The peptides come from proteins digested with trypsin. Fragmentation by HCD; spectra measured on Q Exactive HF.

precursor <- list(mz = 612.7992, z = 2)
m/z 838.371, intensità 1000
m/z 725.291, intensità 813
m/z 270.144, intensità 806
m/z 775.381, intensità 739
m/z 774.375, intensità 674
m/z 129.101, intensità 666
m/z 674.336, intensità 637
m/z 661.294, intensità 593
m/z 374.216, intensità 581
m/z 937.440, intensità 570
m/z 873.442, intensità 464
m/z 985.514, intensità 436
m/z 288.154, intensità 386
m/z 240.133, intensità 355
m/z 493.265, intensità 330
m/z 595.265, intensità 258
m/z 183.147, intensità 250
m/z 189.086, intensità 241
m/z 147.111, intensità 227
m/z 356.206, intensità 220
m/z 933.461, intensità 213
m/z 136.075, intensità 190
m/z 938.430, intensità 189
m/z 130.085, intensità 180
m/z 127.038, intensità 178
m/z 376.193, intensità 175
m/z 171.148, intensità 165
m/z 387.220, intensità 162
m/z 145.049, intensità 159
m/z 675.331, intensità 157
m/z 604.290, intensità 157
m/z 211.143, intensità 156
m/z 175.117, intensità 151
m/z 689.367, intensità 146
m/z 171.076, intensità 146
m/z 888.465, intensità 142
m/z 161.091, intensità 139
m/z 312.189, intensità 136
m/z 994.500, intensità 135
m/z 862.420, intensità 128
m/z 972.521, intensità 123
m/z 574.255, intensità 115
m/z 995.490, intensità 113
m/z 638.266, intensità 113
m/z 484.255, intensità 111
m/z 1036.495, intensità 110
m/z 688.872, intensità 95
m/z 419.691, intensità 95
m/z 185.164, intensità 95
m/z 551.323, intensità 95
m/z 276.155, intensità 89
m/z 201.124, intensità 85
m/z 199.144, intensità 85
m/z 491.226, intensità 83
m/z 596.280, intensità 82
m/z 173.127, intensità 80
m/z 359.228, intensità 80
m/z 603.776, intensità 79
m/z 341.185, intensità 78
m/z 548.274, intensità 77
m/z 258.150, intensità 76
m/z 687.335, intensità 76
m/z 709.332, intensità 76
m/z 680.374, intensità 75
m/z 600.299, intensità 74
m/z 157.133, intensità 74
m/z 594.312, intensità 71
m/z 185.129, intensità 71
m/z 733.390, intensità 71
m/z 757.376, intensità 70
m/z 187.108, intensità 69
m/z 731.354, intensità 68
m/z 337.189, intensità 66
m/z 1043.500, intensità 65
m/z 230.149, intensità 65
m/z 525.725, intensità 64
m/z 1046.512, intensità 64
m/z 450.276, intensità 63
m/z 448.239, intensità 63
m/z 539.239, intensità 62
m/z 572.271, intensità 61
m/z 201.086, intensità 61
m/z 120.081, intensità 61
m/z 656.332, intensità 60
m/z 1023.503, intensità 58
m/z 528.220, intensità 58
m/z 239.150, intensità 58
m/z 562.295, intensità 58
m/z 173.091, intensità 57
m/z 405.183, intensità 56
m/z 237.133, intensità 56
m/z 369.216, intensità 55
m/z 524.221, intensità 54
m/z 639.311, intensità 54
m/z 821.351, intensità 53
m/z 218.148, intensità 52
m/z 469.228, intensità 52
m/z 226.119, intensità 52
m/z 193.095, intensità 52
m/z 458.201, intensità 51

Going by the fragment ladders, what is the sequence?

The precursor ion (m/z 612.7992, charge 2+) has a neutral mass of 1223.584 Da.

y-ion series, C-terminus onward, starting at 19.018 (water plus a proton):
y1 175.117: +156.099 = R
y3 376.193: +201.076 = a gap that may be N + S (this step gives no order)
y4 491.226: +115.033 = D
y5 638.266: +147.040 = M(+15.99)
y6 725.291: +87.025 = S
y7 838.371: +113.080 = L/I
y8 937.440: +99.069 = V
y9 1036.495: +99.055 = V
Between the last y ion and the whole peptide (MH+): 188.10 = a gap that may be S + T (this step gives no order)

b ions in order from the N-terminus, measured from a proton (1.007):
b2 189.086: +188.079 = a gap that may be G + M, or S + T (this step gives no order)
b3 288.154: +99.068 = V
b4 387.220: +99.066 = V

The steps fix [gap 188.079]VVLSM[Oxidation]D[gap 201.076]R, where a mass stands for residues that they leave open. Any L could be I.

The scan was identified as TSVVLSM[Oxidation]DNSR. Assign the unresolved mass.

188.079: TS, 188.080 by calculation
201.076: NS, 201.075 by calculation
Peptide mass: 1223.582 Da (calculated).

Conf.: confident
Identified fragments: y1 = 175.117; y3 = 376.193; y4 = 491.226; y5 = 638.266; y6 = 725.291; y7 = 838.371; y7++ = 419.691; y8 = 937.440; y8++ = 469.228; y9 = 1036.495; b2 = 189.086; b3 = 288.154; b4 = 387.220; y5-CH4SO = 574.255; y6-CH4SO = 661.294; y7-CH4SO = 774.375; y7-NH3 = 821.351; y8-CH4SO = 873.442; b2-H2O = 171.076; b3-H2O = 270.144; b4-H2O = 369.216; a2 = 161.091; a4 = 359.228; parent-NH3++ = 604.290